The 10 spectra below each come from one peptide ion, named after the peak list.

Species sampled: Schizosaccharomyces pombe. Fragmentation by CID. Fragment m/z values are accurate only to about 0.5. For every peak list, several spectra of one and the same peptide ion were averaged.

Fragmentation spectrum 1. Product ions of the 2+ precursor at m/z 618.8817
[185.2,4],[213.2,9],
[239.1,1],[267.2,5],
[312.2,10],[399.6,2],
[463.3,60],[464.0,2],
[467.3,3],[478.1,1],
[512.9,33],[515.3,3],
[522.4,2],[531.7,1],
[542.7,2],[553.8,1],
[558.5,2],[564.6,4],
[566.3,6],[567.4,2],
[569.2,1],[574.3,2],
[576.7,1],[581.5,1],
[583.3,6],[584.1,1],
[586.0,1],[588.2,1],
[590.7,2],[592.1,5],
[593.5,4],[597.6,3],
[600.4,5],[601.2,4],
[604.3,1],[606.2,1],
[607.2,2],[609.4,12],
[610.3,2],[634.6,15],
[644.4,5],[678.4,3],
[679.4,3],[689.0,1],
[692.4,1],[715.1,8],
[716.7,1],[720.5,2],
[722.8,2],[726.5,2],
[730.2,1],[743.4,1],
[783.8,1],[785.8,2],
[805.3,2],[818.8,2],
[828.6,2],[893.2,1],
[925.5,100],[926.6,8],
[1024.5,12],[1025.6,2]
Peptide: VIVPLAEPLSAK
Confidence: 99%
Fragment assignments: {"a(2)": 185.2, "b(2)": 213.2, "b(3)": 312.2, "y(9)++": 463.3, "y(10)++": 512.9, "y(5)": 515.3, "b(6)": 593.5, "p-H2O++": 609.4, "y(6)": 644.4, "y(8)": 828.6, "y(9)": 925.5, "y(9) M+1": 926.6, "y(10)": 1024.5, "y(10) M+1": 1025.6}

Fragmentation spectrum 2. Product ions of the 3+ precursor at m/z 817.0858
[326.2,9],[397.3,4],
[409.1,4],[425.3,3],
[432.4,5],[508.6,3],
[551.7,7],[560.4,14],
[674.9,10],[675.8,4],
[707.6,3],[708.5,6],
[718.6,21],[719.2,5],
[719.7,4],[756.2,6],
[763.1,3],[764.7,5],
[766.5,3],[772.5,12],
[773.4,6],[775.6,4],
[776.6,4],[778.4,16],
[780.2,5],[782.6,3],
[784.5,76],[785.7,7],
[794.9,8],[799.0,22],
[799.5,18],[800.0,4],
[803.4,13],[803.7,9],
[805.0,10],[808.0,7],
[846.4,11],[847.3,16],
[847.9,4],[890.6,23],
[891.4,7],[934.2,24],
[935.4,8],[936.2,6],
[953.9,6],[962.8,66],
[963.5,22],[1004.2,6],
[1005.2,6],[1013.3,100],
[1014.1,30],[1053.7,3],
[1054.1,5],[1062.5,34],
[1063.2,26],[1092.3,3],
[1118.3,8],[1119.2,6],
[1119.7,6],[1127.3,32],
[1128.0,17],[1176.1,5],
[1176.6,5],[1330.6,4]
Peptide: VPEVTGSSSGISGGDQQPPRPLQR
Confidence: 99%
Fragment assignments: {"b(3)": 326.2, "b(4)": 425.3, "y(7)++": 432.4, "y(9)++": 560.4, "y(12)++": 674.9, "y(13)++": 718.6, "y(6)": 766.5, "y(23)-H2O+++ or y(23)-NH3+++": 778.4, "y(23)+++": 784.5, "y(15)++": 803.4, "y(7)-NH3": 846.4, "y(16)++": 847.3, "y(17)++": 890.6, "y(18)++": 934.2, "y(19)++": 962.8, "y(20)++": 1013.3, "y(21)++": 1062.5, "y(22)-H2O++": 1118.3, "y(9)": 1119.7, "y(22)++": 1127.3, "b(15)": 1330.6}

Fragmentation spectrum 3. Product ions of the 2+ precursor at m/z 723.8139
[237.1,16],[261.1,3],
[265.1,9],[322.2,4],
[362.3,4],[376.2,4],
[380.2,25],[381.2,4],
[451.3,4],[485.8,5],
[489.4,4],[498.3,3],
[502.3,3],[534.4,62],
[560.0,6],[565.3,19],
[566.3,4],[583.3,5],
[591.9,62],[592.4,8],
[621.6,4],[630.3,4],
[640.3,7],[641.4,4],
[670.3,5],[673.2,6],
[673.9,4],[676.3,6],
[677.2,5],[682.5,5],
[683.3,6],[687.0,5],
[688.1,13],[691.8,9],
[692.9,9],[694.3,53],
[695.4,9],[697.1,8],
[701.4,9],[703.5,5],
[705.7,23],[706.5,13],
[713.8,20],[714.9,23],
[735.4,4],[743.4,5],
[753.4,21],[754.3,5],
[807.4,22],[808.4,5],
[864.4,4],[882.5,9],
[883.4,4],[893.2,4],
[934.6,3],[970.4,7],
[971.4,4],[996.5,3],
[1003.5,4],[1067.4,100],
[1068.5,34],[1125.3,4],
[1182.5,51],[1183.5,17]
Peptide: TYDPYIENEM[Oxidation]R
Confidence: 99%
Fragment assignments: {"a(2)": 237.1, "b(2)": 265.1, "y(2)": 322.2, "b(3)-H2O": 362.3, "b(3)": 380.2, "b(3) M+1": 381.2, "y(3)": 451.3, "y(7)++": 485.8, "y(8)++": 534.4, "y(4)": 565.3, "y(4) M+1": 566.3, "y(9)++": 591.9, "b(5)": 640.3, "y(5)-H2O": 676.3, "y(5)": 694.3, "y(5) M+1": 695.4, "p-H2O++": 714.9, "b(6)-H2O": 735.4, "b(6)": 753.4, "b(6) M+1": 754.3, "y(6)": 807.4, "y(6) M+1": 808.4, "b(7)-H2O": 864.4, "b(7)": 882.5, "b(7) M+1": 883.4, "y(7)": 970.4, "y(7) M+1": 971.4, "b(8)": 996.5, "y(8)": 1067.4, "y(8) M+1": 1068.5, "y(9)": 1182.5, "y(9) M+1": 1183.5}

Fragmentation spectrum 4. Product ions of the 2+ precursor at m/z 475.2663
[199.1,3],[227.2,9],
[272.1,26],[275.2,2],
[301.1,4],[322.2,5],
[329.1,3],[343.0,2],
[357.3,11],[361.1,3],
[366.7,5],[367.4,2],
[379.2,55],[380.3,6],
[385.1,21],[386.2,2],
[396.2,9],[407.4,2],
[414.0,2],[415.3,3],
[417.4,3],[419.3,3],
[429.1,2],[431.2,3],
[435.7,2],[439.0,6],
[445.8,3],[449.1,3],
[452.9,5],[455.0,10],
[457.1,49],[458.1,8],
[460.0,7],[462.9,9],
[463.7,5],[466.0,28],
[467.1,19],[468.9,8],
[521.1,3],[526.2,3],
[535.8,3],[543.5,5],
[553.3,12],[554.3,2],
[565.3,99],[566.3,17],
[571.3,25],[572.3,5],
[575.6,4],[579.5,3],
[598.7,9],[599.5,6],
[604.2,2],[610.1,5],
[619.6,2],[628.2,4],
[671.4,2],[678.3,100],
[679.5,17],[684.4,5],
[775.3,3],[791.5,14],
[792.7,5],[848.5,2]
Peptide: TGILWGFR
Confidence: 99%
Fragment assignments: {"b(3)": 272.1, "y(2)": 322.2, "y(3)": 379.2, "y(3) M+1": 380.3, "b(4)": 385.1, "b(4) M+1": 386.2, "y(6)++": 396.2, "b(5)-H2O": 553.3, "b(5)-H2O M+1": 554.3, "y(4)": 565.3, "y(4) M+1": 566.3, "b(5)": 571.3, "b(5) M+1": 572.3, "y(5)": 678.3, "b(7)": 775.3, "y(6)": 791.5, "y(7)": 848.5}

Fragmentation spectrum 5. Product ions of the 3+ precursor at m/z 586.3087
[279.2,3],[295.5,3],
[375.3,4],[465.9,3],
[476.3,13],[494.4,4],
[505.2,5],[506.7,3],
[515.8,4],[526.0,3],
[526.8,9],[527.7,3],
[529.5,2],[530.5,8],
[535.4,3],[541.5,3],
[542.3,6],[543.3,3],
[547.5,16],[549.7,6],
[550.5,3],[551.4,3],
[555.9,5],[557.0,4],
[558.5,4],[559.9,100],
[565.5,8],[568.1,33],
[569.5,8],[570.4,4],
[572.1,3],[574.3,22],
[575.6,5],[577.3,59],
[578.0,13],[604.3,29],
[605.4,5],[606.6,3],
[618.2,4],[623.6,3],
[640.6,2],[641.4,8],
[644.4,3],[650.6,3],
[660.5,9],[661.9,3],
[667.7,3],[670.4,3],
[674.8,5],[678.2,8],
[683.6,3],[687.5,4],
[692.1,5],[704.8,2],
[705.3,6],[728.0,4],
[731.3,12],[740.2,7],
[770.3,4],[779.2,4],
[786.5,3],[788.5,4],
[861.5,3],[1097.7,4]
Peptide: YDILVTTYQLATNNK
Confidence: 99%
Fragment assignments: {"b(2)": 279.2, "y(3)": 375.3, "y(4) or y(8)++": 476.3, "b(4)": 505.2, "y(9)++": 526.8, "y(5)": 547.5, "y(10)++": 577.3, "b(5)": 604.3, "b(5) M+1": 605.4, "b(11)++": 641.4, "y(6)": 660.5, "b(6)": 705.3, "y(13)-H2O++ or y(13)-NH3++": 731.3, "b(9)": 1097.7}

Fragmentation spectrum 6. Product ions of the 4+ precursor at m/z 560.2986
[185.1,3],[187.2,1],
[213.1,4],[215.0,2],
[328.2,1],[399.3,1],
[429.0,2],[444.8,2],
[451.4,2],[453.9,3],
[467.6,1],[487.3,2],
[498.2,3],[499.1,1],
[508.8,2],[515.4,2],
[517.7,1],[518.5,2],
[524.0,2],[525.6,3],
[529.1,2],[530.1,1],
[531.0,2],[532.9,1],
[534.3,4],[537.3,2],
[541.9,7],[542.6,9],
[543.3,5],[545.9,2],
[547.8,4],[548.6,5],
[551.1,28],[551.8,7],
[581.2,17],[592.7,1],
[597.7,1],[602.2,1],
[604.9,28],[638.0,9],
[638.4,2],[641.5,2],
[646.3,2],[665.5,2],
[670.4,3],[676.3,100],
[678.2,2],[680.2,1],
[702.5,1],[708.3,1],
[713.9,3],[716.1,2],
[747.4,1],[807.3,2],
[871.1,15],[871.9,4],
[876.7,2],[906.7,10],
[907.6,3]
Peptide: VIDVAPTLVHQQNSTSSADKK
Confidence: 99%
Fragment assignments: {"a(2)": 185.1, "b(2)": 213.1, "b(5)": 498.2, "y(15)-H2O+++": 542.6, "y(16)+++": 581.2, "y(17)+++": 604.9, "y(18)+++": 638.0, "y(19)+++": 676.3, "y(20)+++": 713.9, "y(16)++": 871.1, "y(17)++": 906.7}

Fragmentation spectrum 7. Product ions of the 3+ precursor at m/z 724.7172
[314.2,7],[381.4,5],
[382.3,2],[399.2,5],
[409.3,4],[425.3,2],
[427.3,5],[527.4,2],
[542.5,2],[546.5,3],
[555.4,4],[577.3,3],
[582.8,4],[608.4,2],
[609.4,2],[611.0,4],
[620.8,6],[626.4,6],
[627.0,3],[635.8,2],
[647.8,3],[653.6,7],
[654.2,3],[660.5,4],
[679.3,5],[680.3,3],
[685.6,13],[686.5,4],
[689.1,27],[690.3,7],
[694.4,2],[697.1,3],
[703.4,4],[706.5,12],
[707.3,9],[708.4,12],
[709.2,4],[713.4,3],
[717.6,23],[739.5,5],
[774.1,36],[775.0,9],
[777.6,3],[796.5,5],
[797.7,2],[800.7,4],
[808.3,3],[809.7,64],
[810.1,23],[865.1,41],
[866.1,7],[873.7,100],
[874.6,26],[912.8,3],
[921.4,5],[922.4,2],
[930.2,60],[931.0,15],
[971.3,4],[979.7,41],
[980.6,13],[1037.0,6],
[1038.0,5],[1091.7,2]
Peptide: VDVIQALGGVEGILEHTM[Oxidation]FK
Confidence: 99%
Fragment assignments: {"b(3)": 314.2, "b(4)-H2O": 409.3, "b(4)": 427.3, "b(5)": 555.4, "b(6)-H2O": 608.4, "b(6)-NH3": 609.4, "y(10)++": 611.0, "y(11)++": 660.5, "y(5)": 679.3, "y(12)++": 689.1, "y(13)-H2O++": 708.4, "y(13)++": 717.6, "b(7)": 739.5, "y(14)++": 774.1, "b(8)": 796.5, "y(6)": 808.3, "y(15)++": 809.7, "y(16)++": 873.7, "y(17)++": 930.2, "y(18)++": 979.7, "y(9)": 1091.7}

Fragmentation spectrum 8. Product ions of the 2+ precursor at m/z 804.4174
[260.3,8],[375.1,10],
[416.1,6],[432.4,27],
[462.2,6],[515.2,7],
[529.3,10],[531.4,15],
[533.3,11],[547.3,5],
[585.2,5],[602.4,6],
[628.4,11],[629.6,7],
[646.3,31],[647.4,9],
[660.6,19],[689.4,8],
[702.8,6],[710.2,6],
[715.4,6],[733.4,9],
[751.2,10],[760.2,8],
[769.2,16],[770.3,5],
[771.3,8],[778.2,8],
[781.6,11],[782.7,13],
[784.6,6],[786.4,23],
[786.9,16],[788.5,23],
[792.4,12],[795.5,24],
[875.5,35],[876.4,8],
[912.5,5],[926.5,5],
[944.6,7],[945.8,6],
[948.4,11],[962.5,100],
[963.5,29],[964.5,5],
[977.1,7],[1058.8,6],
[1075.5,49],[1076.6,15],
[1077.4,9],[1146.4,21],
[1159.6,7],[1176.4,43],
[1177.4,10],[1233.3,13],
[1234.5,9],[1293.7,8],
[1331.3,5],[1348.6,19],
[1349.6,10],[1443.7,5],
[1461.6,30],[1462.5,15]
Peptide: VSQFAISSQEVGDIK
Confidence: 99%
Fragment assignments: {"y(2)": 260.3, "y(3)": 375.1, "y(4)": 432.4, "b(4)": 462.2, "b(5)-H2O": 515.2, "y(10)-H2O++": 529.3, "y(5)": 531.4, "b(5)": 533.3, "b(6)-H2O": 628.4, "b(6)": 646.3, "b(6) M+1": 647.4, "b(7)-H2O": 715.4, "b(7)": 733.4, "y(7)-NH3": 771.3, "y(7)": 788.5, "a(8)": 792.4, "p-H2O++": 795.5, "y(8)": 875.5, "y(8) M+1": 876.4, "y(9)-H2O": 944.6, "b(9)": 948.4, "y(9)": 962.5, "y(9) M+1": 963.5, "y(10)": 1075.5, "y(10) M+1": 1076.6, "y(11)": 1146.4, "b(11)-NH3": 1159.6, "b(11)": 1176.4, "b(11) M+1": 1177.4, "y(12)": 1293.7, "b(13)": 1348.6, "b(13) M+1": 1349.6, "b(14)-H2O": 1443.7, "b(14)": 1461.6, "b(14) M+1": 1462.5}

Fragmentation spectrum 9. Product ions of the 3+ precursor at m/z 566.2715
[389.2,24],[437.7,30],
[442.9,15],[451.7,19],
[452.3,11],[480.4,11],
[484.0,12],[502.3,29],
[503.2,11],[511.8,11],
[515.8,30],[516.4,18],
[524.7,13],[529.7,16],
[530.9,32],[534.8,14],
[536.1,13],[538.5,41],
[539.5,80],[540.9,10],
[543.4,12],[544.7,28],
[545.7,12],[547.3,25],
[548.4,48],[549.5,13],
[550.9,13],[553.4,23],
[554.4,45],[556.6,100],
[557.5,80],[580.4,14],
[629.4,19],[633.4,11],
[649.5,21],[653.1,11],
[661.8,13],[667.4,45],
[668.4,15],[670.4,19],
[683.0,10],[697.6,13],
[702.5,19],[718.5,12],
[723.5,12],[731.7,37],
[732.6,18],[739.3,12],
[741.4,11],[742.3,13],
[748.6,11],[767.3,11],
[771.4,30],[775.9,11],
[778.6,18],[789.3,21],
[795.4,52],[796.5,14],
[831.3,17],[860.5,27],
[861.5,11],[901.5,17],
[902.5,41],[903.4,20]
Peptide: YAVHASC[Carbamidomethyl]LQEYLDK
Confidence: 99%
Fragment assignments: {"b(9)++": 515.8, "y(8)++": 534.8, "y(4)": 538.5, "b(10)++": 580.4, "b(6)": 629.4, "y(5)": 667.4, "y(5) M+1": 668.4, "b(12)++": 718.5, "y(12)++": 731.7, "b(13)++": 775.9, "b(7)": 789.3, "y(6)": 795.4, "y(6) M+1": 796.5, "b(8)": 902.5, "b(8) M+1": 903.4}

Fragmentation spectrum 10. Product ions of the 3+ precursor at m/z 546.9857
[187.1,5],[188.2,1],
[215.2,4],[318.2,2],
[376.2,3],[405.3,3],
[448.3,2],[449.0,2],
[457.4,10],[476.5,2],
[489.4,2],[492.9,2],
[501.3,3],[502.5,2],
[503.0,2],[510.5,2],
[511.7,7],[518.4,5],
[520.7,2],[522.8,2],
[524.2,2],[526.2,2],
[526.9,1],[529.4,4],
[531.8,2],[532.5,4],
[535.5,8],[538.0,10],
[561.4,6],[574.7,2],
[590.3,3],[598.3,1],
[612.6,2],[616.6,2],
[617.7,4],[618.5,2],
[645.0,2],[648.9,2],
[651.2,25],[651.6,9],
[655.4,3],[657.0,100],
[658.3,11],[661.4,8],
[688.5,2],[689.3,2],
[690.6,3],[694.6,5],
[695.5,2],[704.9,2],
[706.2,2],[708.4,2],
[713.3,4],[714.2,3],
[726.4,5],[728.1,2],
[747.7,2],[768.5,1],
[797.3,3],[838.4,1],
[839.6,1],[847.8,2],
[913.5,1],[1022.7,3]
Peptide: VLLDTLAPQAVISGNK
Confidence: 99%
Fragment assignments: {"y(3)": 318.2, "y(4)": 405.3, "y(9)++": 457.4, "y(5)-NH3": 501.3, "y(5)": 518.4, "b(11)++": 561.4, "b(6)": 655.4, "y(13)++": 657.0, "b(13)++": 661.4, "y(7)": 688.5, "b(7)": 726.4, "b(10)": 1022.7}